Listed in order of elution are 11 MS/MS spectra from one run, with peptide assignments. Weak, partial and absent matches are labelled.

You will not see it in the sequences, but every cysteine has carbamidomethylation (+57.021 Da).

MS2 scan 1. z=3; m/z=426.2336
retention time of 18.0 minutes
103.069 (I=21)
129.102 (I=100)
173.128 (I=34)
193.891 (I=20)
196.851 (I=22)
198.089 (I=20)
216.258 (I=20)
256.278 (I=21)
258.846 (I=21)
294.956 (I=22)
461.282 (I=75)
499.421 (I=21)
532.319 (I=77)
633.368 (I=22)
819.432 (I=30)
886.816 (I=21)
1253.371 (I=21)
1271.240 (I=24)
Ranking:
1. VTKEDATAGTRK (prob. 90%)
Share of listed intensity explained: 57% | Protein's organism: Homo sapiens | Order not fixed by the main ion series: V1-E4, D5-A6, G9-K12
Annotation: 129.102 = y1-H2O, 173.128 = a2, 461.282 = y4, 532.319 = y5, 633.368 = y6, 819.432 = y8

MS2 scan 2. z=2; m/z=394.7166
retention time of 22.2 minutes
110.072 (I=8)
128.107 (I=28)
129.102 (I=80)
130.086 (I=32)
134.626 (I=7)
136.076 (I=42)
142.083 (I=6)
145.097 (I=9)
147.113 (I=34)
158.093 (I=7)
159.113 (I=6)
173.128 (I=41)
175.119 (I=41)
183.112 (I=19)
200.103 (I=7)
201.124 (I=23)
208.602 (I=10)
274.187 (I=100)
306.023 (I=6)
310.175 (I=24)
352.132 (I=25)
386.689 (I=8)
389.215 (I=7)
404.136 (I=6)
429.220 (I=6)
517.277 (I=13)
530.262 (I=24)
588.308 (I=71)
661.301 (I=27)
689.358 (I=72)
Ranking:
1. VTAQDVR (prob. 99%)
Share of listed intensity explained: 51% | Protein's organism: Homo sapiens | Order not fixed by the main ion series: none
Annotation: 158.093 = y1-NH3, 173.128 = a2, 175.119 = y1, 183.112 = b2-H2O, 200.103 = internal AQ, 201.124 = b2, 274.187 = y2, 389.215 = y3, 517.277 = y4, 588.308 = y5, 689.358 = y6

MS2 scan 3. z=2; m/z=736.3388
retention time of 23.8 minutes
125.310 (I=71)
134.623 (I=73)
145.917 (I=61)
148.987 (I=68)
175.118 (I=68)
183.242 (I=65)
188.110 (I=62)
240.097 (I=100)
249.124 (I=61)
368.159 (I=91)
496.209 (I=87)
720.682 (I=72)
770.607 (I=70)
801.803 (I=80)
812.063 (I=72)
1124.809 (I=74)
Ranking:
1. (pyro)-QQQQMEQERQR (prob. 90%)
Share of listed intensity explained: 29% | Protein's organism: Homo sapiens | Order not fixed by the main ion series: Q1-Q2, M5-Q10
Annotation: 175.118 = y1, 240.097 = b2, 368.159 = b3, 496.209 = b4

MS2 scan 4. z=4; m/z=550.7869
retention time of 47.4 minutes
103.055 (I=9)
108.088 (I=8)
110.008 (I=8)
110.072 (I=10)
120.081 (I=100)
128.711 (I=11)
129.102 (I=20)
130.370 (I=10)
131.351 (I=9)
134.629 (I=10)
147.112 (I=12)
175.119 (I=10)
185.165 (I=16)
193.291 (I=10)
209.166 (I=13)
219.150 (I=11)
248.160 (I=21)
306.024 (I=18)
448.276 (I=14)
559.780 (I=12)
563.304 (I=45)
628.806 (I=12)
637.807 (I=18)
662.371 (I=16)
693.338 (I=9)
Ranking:
1. LVSNHSLHETSSVFVDSLTK (prob. 90%)
Share of listed intensity explained: 66% | Protein's organism: Homo sapiens | Order not fixed by the main ion series: L1-T10, S11-F14, S17-L18
Annotation: 110.072 = immonium H, 120.081 = immonium F, 129.102 = y1-H2O, 147.112 = y1, 185.165 = a2, 248.160 = y2, 448.276 = y4, 559.780 = b10++, 563.304 = y5, 637.807 = b12-H2O++, 662.371 = y6

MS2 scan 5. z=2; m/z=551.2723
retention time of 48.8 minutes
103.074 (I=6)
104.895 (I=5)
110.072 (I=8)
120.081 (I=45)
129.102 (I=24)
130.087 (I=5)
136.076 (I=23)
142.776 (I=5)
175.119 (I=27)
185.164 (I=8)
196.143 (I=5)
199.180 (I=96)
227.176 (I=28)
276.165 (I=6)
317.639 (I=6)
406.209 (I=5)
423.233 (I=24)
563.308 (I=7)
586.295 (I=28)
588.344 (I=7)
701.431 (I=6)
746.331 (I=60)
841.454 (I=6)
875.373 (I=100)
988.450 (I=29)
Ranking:
1. LLECYFTR (prob. 99%)
Share of listed intensity explained: 83% | Protein's organism: Homo sapiens | Order not fixed by the main ion series: none
Annotation: 120.081 = immonium F, 136.076 = immonium Y, 175.119 = y1, 199.180 = a2, 227.176 = b2, 276.165 = y2, 406.209 = y3-NH3, 423.233 = y3, 586.295 = y4, 746.331 = y5, 875.373 = y6, 988.450 = y7

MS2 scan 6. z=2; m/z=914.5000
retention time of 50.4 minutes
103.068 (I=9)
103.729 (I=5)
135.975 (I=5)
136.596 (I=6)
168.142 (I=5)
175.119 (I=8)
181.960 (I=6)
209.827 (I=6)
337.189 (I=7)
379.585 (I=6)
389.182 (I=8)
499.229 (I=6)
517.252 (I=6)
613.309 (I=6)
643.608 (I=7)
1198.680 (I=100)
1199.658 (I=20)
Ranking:
1. LGMSQIPQKDLLETVR (prob. 90%)
Share of listed intensity explained: 62% | Protein's organism: Homo sapiens | Order not fixed by the main ion series: L1-S4, P7-V15
Annotation: 175.119 = y1, 389.182 = b4, 499.229 = b5-H2O, 517.252 = b5, 613.309 = b6-NH3, 1198.680 = y10

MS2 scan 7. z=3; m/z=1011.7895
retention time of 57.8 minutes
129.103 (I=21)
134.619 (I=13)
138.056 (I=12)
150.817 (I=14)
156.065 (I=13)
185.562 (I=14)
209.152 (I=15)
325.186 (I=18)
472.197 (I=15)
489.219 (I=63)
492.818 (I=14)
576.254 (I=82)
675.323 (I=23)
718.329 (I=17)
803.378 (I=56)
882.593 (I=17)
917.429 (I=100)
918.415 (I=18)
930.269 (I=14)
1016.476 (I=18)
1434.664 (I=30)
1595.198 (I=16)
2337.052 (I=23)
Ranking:
1. SLKFDGM(ox)WIDM(ox)NEPSSFVNGAVSPGCR (prob. 90%)
Share of listed intensity explained: 62% | Protein's organism: Homo sapiens | Order not fixed by the main ion series: S1-E13, P14-F17, G20-A21, P24-R27
Annotation: 472.197 = y4-NH3, 489.219 = y4, 576.254 = y5, 675.323 = y6, 803.378 = y8, 917.429 = y9, 1016.476 = y10, 1434.664 = y14

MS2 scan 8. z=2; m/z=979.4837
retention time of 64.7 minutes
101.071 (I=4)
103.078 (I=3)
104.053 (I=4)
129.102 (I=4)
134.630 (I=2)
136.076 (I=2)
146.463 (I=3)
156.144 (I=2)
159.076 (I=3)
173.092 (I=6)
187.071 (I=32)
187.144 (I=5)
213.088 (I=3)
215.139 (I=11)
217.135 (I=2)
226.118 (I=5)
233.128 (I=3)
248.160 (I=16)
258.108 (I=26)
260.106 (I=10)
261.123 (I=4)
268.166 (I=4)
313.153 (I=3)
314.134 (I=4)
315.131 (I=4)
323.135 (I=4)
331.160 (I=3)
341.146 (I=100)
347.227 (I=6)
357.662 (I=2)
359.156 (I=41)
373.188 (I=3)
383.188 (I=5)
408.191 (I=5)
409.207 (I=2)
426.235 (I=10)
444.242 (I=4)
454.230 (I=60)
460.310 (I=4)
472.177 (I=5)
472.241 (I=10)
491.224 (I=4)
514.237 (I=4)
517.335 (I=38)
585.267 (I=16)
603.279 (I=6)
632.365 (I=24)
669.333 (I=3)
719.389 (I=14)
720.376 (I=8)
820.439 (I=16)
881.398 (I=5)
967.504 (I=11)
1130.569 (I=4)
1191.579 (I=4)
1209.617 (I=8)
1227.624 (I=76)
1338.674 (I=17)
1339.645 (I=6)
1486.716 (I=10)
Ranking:
1. DAATIMQPYFTSNGLVTK at M+1 (prob. 90%)
Share of listed intensity explained: 63% | Order not fixed by the main ion series: D1-A2, Q7-N13, T17-K18
Annotation: 101.071 = immonium Q, 104.053 = immonium M, 129.102 = y1-H2O, 136.076 = immonium Y, 159.076 = a2, 173.092 = internal AT, 187.071 = b2, 187.144 = internal TI-CO, 215.139 = internal TI, 226.118 = internal QP, 233.128 = internal PY-CO, 248.160 = y2, 258.108 = b3, 260.106 = internal MQ, 261.123 = internal PY, 331.160 = a4, 341.146 = b4-H2O, 347.227 = y3, 359.156 = b4, 373.188 = internal IMQ, 408.191 = internal PYF, 444.242 = a5, 454.230 = b5-H2O, 460.310 = y4, 472.241 = b5, 517.335 = y5, 585.267 = b6-H2O, 603.279 = b6, 669.333 = y12-NH3++, 1209.617 = y11-NH3

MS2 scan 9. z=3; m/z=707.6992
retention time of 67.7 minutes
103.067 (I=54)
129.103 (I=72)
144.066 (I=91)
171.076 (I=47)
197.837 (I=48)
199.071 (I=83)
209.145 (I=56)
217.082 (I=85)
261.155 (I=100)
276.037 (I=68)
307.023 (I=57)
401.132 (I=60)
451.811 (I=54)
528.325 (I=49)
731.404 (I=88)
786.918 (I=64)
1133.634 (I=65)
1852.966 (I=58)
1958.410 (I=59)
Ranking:
1. DTDSLQSQIEDVRLFLNK (prob. 60%)
2. another sequence or form (prob. 40%)
Annotation: 129.103 = y1-H2O, 199.071 = b2-H2O, 217.082 = b2, 261.155 = y2, 401.132 = b4-H2O, 731.404 = y12++, 786.918 = y13-NH3++, 1133.634 = y9

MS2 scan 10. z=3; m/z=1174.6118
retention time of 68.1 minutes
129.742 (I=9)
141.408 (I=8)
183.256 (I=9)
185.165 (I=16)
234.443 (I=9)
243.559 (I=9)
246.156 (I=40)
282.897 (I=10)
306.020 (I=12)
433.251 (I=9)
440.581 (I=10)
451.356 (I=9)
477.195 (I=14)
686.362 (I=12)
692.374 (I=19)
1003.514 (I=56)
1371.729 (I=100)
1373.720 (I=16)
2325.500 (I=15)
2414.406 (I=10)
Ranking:
1. VLPTYDASKVTASGPGLSSYGVPASLPVDFAIDAR (prob. 60%)
2. another sequence or form (prob. 40%)
Annotation: 185.165 = a2, 246.156 = y2, 477.195 = internal PTYD, 686.362 = y13++, 692.374 = y6, 1003.514 = y9, 1371.729 = y13, 1373.720 = b14-NH3

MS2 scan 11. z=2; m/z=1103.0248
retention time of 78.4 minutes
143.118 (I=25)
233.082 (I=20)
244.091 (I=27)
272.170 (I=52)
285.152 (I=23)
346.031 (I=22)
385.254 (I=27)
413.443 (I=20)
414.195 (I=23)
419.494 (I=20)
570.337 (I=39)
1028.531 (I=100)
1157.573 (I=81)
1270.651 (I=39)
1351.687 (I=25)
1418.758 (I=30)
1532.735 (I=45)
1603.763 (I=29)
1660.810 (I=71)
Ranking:
1. GLENMGADFLESLEEGQLPR (prob. 90%)
Share of listed intensity explained: 74% | Protein's organism: Homo sapiens | Order not fixed by the main ion series: G1-N4, G6-A7, D8-F9, S12-E15, G16-Q17, P19-R20
Annotation: 143.118 = a2, 244.091 = internal EN, 272.170 = y2, 385.254 = y3, 414.195 = b4, 570.337 = y5, 1028.531 = y9, 1157.573 = y10, 1270.651 = y11, 1532.735 = y13, 1660.810 = y15

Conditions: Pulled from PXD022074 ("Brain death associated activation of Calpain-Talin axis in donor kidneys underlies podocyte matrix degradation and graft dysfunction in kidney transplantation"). Sample from Homo sapiens. Conditions of this sample: run type: fraction series; material: kidney cortex biopsy, pooled; fraction: gel slice 03. Digestion enzyme: trypsin. The measurements were made on Q Exactive HF.